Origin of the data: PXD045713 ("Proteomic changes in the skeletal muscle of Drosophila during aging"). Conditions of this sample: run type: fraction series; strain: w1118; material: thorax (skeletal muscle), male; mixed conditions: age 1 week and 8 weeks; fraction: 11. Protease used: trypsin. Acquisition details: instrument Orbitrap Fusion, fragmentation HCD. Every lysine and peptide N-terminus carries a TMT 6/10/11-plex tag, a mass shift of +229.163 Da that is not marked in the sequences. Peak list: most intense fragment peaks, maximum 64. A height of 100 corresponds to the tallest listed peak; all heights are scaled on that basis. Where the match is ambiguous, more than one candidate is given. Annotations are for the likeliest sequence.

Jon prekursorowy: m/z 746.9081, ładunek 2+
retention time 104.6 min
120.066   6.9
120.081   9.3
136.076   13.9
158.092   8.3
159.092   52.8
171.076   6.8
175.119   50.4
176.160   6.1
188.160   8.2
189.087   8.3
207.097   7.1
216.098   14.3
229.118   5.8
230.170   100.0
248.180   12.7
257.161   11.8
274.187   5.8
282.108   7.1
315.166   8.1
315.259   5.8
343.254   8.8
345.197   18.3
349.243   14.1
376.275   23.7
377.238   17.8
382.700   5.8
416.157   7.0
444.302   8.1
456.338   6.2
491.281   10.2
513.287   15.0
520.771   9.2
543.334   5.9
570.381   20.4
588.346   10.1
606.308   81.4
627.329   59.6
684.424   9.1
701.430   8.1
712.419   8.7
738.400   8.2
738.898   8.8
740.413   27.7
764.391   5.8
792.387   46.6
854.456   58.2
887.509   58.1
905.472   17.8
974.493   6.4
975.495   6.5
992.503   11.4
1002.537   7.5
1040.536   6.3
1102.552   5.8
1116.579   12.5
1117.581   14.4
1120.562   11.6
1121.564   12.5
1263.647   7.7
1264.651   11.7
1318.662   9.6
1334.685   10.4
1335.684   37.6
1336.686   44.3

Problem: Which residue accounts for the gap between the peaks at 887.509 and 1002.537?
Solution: Difference 115.028, in line with aspartate (D) (residue mass 115.027).

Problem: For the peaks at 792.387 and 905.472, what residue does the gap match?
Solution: The step is 113.085; leucine or isoleucine (L/I) has residue mass 113.084 and matches it.

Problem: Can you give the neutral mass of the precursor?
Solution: 1491.802 Da, which is the difference m/z − 1.00728 multiplied by 2.

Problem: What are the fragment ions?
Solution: 175.119 (y1 +R), 274.187 (y2 +V), 588.346 (y5 +SQV), 701.430 (y6 +I), 887.509 (y7 +W), 1002.537 (y8 +D), 1116.579 (y9 +N), 377.238 (b1 +F), 491.281 (b2 +N), 606.308 (b3 +D), 792.387 (b4 +W), 905.472 (b5 +I), 992.503 (b6 +S), 1120.562 (b7 +Q), 158.092 (y1-NH3), 257.161 (y2-NH3), 974.493 (b6-H2O), 1102.552 (b7-H2O), 349.243 (a1), 764.391 (a4), 738.400 (precursor-NH3++), 216.098 (int SQ), 315.166 (int SQV), 416.157 (int NDW), 120.081 (immonium F), 159.092 (immonium W), 230.170 (tag ion), 738.898 (precursor-NH3++ iso1), 975.495 (b6-H2O iso1), 1117.581 (y9 iso1), 1121.564 (b7 iso1)

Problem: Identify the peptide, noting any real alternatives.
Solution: FNDWISQVVR (99%)

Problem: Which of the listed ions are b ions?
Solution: b1, b2, b3, b4, b5, b6 and b7.